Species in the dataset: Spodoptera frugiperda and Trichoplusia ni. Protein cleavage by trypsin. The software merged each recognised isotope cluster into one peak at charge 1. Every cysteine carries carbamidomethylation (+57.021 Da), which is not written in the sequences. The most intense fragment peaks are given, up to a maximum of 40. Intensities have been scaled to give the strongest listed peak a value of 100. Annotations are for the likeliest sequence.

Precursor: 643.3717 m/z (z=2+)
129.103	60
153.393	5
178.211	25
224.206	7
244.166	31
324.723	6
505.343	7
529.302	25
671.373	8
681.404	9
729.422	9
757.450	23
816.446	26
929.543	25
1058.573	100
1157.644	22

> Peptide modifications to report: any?
None.

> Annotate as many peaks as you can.
244.17 [y2 +PK] | 529.30 [y5 +PST] | 729.42 [y7 +VT] | 816.45 [y8 +S] | 929.54 [y9 +L] | 1058.57 [y10 +E] | 1157.64 [y11 +V] | 757.45 [b7] | 129.10 [y1-H2O]

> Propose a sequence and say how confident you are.
KVELSVTPSTPK
Match confidence: almost certain, 99%

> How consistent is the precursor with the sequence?
The calculated m/z equals 643.3717; accordingly, the error equals -0.1 ppm.

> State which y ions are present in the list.
y2, y5, y7, y8, y9, y10 and y11.

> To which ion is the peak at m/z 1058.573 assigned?
m/z 1058.573: y10, the last 10 residues (ELSVTPSTPK), charge 1+.

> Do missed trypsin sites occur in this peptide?
The peptide has 1, after K1.